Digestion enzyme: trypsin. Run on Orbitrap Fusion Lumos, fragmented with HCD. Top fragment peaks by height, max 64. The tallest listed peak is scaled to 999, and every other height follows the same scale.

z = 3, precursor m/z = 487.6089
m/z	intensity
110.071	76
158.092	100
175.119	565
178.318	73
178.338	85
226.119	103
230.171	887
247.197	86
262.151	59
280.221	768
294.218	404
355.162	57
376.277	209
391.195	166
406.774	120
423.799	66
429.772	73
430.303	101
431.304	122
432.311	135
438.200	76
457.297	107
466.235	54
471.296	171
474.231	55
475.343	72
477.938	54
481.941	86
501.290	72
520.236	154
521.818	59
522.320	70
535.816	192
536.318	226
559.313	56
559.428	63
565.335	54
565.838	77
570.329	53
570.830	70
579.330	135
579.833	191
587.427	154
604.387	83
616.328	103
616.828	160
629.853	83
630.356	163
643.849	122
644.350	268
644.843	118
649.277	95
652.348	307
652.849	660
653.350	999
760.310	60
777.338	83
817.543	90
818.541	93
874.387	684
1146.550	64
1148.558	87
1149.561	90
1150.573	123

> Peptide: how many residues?
It contains 8 residues.

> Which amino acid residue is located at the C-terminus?
R, arginine.

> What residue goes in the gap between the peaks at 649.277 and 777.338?
Between the peaks lies a gap of 128.061, matching glutamine (Q), for which the residue mass is 128.059.

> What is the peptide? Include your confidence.
1. [TMT6plex]-K[TMT6plex]PQEESER - 0.99

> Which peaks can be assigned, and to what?
230.171: whole tag, 874.387: y(7), 175.119: y(1), 294.218: b(1)²⁺, 536.318: b(5)²⁺ 13C, 535.816: b(5)²⁺, 579.833: b(6)²⁺ 13C, 471.296: b(4)²⁺, 391.195: y(3), 520.236: y(4), 587.427: b(1), 579.330: b(6)²⁺, 643.849: b(7)²⁺, 406.774: b(3)²⁺, 158.092: y(1)-NH3, 649.277: y(5), 777.338: y(6), 570.830: b(6)-H2O²⁺ 13C, 559.428: a(1), 760.310: y(6)-NH3, 355.162: internal-PQE, 570.329: b(6)-H2O²⁺

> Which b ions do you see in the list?
b1, b3, b4, b5, b6 and b7.